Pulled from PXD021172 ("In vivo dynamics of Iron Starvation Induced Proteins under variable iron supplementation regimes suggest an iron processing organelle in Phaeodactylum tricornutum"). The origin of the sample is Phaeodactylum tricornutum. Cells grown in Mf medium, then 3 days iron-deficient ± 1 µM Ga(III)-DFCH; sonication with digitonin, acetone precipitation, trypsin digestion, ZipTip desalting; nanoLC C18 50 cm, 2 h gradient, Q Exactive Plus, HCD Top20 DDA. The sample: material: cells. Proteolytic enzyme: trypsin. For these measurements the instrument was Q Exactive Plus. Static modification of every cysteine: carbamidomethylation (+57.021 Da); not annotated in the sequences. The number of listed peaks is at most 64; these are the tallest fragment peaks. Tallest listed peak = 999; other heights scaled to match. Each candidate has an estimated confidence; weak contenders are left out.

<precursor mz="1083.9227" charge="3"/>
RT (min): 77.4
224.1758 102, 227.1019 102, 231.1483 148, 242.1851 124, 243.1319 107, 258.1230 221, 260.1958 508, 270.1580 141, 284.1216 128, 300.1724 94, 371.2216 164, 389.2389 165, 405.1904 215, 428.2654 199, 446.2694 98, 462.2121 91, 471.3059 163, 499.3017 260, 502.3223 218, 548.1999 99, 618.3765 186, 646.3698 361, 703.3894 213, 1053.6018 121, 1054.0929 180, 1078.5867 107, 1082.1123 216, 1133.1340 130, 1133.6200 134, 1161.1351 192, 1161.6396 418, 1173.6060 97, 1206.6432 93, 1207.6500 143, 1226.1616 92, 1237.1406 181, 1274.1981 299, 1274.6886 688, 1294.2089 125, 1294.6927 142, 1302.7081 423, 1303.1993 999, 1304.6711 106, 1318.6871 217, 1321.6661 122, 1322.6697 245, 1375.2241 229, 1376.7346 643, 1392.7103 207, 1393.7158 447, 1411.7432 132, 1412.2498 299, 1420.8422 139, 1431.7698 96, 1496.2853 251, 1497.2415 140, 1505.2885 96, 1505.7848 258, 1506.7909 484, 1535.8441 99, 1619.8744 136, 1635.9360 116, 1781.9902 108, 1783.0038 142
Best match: KIWAFGPEGTGPNLFVDTTK(+42.05)GVNYLLEIK, probability 80%
Neutral mass: 3248.746 Da
Assigned peaks:
224.1758 102 "b(2)-H2O", 227.1019 102 "unassigned", 231.1483 148 "unassigned", 242.1851 124 "b(2)", 243.1319 107 "unassigned", 258.1230 221 "unassigned", 260.1958 508 "y(2)", 270.1580 141 "unassigned", 284.1216 128 "GPE internal", 300.1724 94 "unassigned", 371.2216 164 "y(3)-H2O", 389.2389 165 "y(3)", 405.1904 215 "WAF internal", 428.2654 199 "b(3)", 446.2694 98 "unassigned", 462.2121 91 "WAFG internal", 471.3059 163 "a(4)", 499.3017 260 "b(4)", 502.3223 218 "y(4)", 548.1999 99 "unassigned", 618.3765 186 "a(5)", 646.3698 361 "b(5)", 703.3894 213 "b(6)", 1053.6018 121 "y(18)^2", 1054.0929 180 "unassigned", 1078.5867 107 "unassigned", 1082.1123 216 "y(19)^2", 1133.1340 130 "unassigned", 1133.6200 134 "unassigned", 1161.1351 192 "y(21)^2", 1161.6396 418 "y(21)^2 13C", 1173.6060 97 "unassigned", 1206.6432 93 "unassigned", 1207.6500 143 "unassigned", 1226.1616 92 "unassigned", 1237.1406 181 "unassigned", 1274.1981 299 "y(23)^2", 1274.6886 688 "unassigned", 1294.2089 125 "unassigned", 1294.6927 142 "unassigned", 1302.7081 423 "y(24)^2", 1303.1993 999 "y(24)^2 13C", 1304.6711 106 "unassigned", 1318.6871 217 "unassigned", 1321.6661 122 "unassigned", 1322.6697 245 "unassigned", 1375.2241 229 "unassigned", 1376.7346 643 "unassigned", 1392.7103 207 "unassigned", 1393.7158 447 "unassigned", 1411.7432 132 "y(26)^2", 1412.2498 299 "y(26)^2 13C", 1420.8422 139 "y(12)", 1431.7698 96 "unassigned", 1496.2853 251 "y(27)-NH3^2", 1497.2415 140 "unassigned", 1505.2885 96 "unassigned", 1505.7848 258 "unassigned", 1506.7909 484 "unassigned", 1535.8441 99 "y(13)", 1619.8744 136 "unassigned", 1635.9360 116 "unassigned", 1781.9902 108 "y(15)", 1783.0038 142 "y(15) 13C"